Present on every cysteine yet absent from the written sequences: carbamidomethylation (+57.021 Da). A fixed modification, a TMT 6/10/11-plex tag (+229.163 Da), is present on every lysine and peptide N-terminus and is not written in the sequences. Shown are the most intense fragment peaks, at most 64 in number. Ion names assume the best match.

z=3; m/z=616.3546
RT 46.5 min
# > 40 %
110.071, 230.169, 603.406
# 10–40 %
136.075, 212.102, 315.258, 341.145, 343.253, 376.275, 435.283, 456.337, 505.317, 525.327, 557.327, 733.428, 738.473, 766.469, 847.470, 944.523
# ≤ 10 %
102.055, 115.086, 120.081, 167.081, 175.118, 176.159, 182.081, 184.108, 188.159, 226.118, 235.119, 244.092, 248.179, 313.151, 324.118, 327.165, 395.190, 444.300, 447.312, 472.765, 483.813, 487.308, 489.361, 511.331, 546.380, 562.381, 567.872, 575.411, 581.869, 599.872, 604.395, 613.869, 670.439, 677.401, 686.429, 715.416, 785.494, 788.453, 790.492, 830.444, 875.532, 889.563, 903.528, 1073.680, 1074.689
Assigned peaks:
376.275: y1
505.317: y2
733.428: y4
847.470: y5
944.523: y6
472.765: y6++
343.253: b1
456.337: b2
603.406: b3
766.469: b4
903.528: b5
487.308: y2-H2O
715.416: y4-H2O
830.444: y5-NH3
315.258: a1
575.411: a3
738.473: a4
875.532: a5
184.108: PN-CO internal
212.102: PN internal
235.119: HP internal
244.092: NE internal
341.145: PNE internal
102.055: immonium E
110.071: immonium H
120.081: immonium F
136.075: immonium Y
230.169: whole tag
Leading candidate: ILFYHPNEVEK
Confidence in the match: secure, 99%
Formula: C82[13C]8H137N17[15N]2O22 | Bonds covered: 9 of 10 | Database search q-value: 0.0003 | Neutral mass: 1846.042 Da

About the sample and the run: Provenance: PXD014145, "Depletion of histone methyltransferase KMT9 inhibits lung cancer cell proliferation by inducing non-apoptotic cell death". Species sampled: Homo sapiens. Sample conditions: strain: A549; material: cells; time: 3 days after transfection; medium: DMEM with 10% fetal calf serum; mixed conditions: siControl and siKMT9alpha knock-down, 4 replicates each. Digestion of the proteins employed trypsin. Fragment spectra were generated by HCD and measured on Q Exactive.